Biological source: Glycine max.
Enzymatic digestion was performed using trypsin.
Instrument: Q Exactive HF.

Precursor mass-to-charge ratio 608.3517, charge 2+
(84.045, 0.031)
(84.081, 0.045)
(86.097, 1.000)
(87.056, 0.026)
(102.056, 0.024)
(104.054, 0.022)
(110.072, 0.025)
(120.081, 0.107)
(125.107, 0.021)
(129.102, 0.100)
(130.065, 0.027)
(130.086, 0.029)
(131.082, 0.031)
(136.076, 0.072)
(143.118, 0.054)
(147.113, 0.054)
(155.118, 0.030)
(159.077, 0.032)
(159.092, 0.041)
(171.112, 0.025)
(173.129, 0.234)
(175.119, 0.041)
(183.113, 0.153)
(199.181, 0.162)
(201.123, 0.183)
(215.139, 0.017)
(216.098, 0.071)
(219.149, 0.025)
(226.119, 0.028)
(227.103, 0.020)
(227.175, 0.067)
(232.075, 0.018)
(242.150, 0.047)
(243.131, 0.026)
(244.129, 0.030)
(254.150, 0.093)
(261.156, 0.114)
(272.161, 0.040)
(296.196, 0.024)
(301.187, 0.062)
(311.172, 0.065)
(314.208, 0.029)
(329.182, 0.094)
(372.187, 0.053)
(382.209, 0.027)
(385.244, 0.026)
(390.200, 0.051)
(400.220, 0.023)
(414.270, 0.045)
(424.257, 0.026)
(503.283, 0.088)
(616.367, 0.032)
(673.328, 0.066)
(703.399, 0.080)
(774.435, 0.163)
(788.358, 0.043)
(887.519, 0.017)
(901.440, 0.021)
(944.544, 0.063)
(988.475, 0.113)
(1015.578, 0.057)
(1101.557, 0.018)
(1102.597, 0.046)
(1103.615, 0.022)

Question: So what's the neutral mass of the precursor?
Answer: It is 1214.689 Da, since (m/z − 1.00728) × 2 gives that value.

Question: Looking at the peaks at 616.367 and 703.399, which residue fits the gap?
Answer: Gap: 87.032 | Match: serine (S) | Residue mass: 87.032

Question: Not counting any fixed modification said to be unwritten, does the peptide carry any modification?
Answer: No, none.

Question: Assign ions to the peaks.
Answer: y(1) at 147.113, y(2) at 261.156, y(3) at 390.200, y(4) at 503.283, y(5) at 616.367, y(6) at 703.399, y(7) at 774.435, y(8) at 887.519, y(9) at 944.544, y(10) at 1015.578, b(2) at 201.123, b(3) at 272.161, b(4) at 329.182, y(1)-H2O at 129.102, y(1)-NH3 at 130.086, y(2)-NH3 at 244.129, y(3)-H2O at 372.187, b(2)-H2O at 183.113, b(3)-H2O at 254.150, b(4)-H2O at 311.172, b(5)-H2O at 424.257, a(2) at 173.129, a(4) at 301.187, int. SA-CO at 131.082, int. GI-CO at 143.118, int. SA at 159.077, int. GI at 171.112, int. IL-CO at 199.181, int. SAG at 216.098, int. IL at 227.175, int. AGI at 242.150, int. SIL-H2O at 296.196, int. SIL at 314.208, int. IASI at 385.244, immonium E-H2O at 84.045, immonium K-NH3 at 84.081, immonium L/I at 86.097, immonium N at 87.056, immonium E at 102.056

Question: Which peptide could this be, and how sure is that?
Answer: {"LSAGIASILENK": "firm"}

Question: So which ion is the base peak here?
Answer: The annotation at m/z 86.097 is immonium L/I, which stands for the immonium ion of leucine or isoleucine.